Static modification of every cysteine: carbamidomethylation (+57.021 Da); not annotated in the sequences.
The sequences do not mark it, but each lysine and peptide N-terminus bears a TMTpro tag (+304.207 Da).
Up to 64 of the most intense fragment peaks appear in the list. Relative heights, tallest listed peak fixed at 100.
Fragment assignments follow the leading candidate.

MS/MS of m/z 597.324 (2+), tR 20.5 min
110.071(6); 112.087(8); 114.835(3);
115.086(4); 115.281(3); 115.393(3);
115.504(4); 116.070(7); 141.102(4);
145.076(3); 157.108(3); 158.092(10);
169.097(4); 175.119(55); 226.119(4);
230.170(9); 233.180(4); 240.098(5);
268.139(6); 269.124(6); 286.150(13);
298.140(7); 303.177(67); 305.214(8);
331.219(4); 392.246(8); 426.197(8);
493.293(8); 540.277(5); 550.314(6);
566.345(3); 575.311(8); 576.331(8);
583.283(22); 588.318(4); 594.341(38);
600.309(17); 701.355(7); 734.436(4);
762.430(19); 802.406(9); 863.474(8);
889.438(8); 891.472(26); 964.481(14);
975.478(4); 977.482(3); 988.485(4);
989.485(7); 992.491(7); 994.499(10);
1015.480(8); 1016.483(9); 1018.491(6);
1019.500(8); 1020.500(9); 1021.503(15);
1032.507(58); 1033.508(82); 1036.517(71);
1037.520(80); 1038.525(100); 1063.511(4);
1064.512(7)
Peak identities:
| m/z | ion |
|---|---|
| 303.177 | y2 |
| 175.119 | y1 |
| 594.341 | b3 |
| 891.472 | b6 |
| 583.283 | y5-NH3 |
| 762.430 | b5 |
| 600.309 | y5 |
| 286.150 | y2-NH3 |
| 158.092 | y1-NH3 |
| 802.406 | y7 |
| 305.214 | whole tag |
| 863.474 | a6 |
| 392.246 | b1 |
| 493.293 | b2 |
| 576.331 | b3-H2O |
| 112.087 | imm R-NH3 |
| 426.197 | PAEQ internal |
| 298.140 | PAE internal |
| 701.355 | y6 |
| 734.436 | a5 |
| 588.318 | precursor-H2O^2 |
| 157.108 | y1-H2O |
| 566.345 | a3 |
Interpretation: STTPAEQR
Chance of being right: 99%
Modifications: only the fixed ones
Elemental formula: C43[13C]7H85N13[15N]2O18
Matched intensity: 37%
Backbone bonds with an ion: 6 of 7
Neutral mass: 1192.633 Da
Order taken from the database: P4-A5

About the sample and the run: Source organism: Homo sapiens. The protease here was trypsin. The instrument was Orbitrap Exploris 480, and the fragmentation method was HCD.